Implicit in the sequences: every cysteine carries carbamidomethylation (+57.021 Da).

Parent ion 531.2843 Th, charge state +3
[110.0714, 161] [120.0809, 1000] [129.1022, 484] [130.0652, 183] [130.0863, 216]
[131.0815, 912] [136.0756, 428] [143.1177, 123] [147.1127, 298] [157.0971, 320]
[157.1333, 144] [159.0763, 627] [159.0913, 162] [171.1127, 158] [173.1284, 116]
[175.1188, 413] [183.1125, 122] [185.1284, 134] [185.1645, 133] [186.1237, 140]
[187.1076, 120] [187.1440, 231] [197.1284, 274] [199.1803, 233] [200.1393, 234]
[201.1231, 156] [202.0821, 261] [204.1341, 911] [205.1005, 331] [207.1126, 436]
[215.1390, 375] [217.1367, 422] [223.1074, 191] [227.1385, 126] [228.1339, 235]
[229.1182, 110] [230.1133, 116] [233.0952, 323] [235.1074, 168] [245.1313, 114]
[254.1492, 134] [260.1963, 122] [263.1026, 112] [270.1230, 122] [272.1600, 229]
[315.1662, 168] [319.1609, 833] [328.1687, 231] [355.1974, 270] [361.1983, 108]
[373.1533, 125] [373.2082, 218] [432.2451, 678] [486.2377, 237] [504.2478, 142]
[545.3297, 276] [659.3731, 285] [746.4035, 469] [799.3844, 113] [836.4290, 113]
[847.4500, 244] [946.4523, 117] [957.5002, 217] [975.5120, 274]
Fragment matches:
y1-H2O+: 129.1022
y1-NH3+: 130.0863
a2+: 131.0815
internal-IG-CO: 143.1177
y1+: 147.1127
internal-AL-CO: 157.1333
b2+: 159.0763
internal-IG: 171.1127
internal-AL: 185.1284
y2-H2O+: 186.1237
y2-NH3+: 187.1076
internal-LT-CO: 187.1440
internal-LT-H2O: 197.1284
internal-NI-CO: 200.1393
internal-ID-CO: 201.1231
internal-SN: 202.0821
y2+: 204.1341
internal-TM-CO: 205.1005
internal-LT: 215.1390
internal-MI-CO: 217.1367
internal-NI: 228.1339
internal-ID: 229.1182
internal-GAT: 230.1133
internal-TM: 233.0952
internal-MI: 245.1313
b3-H2O+: 254.1492
b3+: 272.1600
internal-SNI: 315.1662
y3+: 319.1609
b4-H2O+: 355.1974
b4+: 373.2082
y4+: 432.2451
b5-H2O+: 486.2377
b5+: 504.2478
y5+: 545.3297
y6+: 659.3731
y7+: 746.4035
y8+: 847.4500
y10-H2O+: 957.5002
y10+: 975.5120
Best match: SALTMIGATSNIIDGK
Assignment confidence: 99%
Alternative assignments: none
Mods: none
Calculated monoisotopic mass: 1590.8287 Da
Error: +1.5 ppm
Share of listed intensity explained: 69%
Observed mass: 1590.831 Da
Residues whose order the peaks leave open: S1-A2, G7-A8

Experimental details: The protease used was trypsin. Instrument: Q Exactive (fragmentation by HCD).